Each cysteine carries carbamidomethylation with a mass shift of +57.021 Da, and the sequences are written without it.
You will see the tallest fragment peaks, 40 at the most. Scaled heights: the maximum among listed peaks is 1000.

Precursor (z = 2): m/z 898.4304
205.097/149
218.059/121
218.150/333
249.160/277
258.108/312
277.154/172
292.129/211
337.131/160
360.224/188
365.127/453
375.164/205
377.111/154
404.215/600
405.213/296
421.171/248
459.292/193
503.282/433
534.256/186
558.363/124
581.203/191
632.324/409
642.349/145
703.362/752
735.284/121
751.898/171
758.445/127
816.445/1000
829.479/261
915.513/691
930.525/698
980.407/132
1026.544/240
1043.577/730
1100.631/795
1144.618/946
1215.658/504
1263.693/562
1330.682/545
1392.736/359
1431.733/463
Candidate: FGCTDATQVLAEVGEAK
Conf.: near certain
Modified residues: only the fixed ones
Monoisotopic mass: 1794.8458 Da
Precursor error: +0.2 ppm
Cleavages seen: 13 of 16
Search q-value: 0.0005
Neutral mass: 1794.846 Da
Order not shown by the fragments: F1-G2, G14-E15, A16-K17
Fragment matches: 218.150 -> y2+ | 404.215 -> y4+ | 503.282 -> y5+ | 632.324 -> y6+ | 703.362 -> y7+ | 816.445 -> y8+ | 915.513 -> y9+ | 1043.577 -> y10+ | 1144.618 -> y11+ | 1215.658 -> y12+ | 1330.682 -> y13+ | 1431.733 -> y14+ | 205.097 -> b2+ | 365.127 -> b3+ | 581.203 -> b5+ | 980.407 -> b9+ | 1026.544 -> y10-NH3+ | 337.131 -> a3+ | 218.059 -> int(GC) | 258.108 -> int(GEA) | 377.111 -> int(CTD)

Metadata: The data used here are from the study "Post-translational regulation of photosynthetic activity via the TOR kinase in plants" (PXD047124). Source species: Nicotiana benthamiana. Enzyme: trypsin. Peptides were fragmented with HCD and the spectra were recorded on Q Exactive.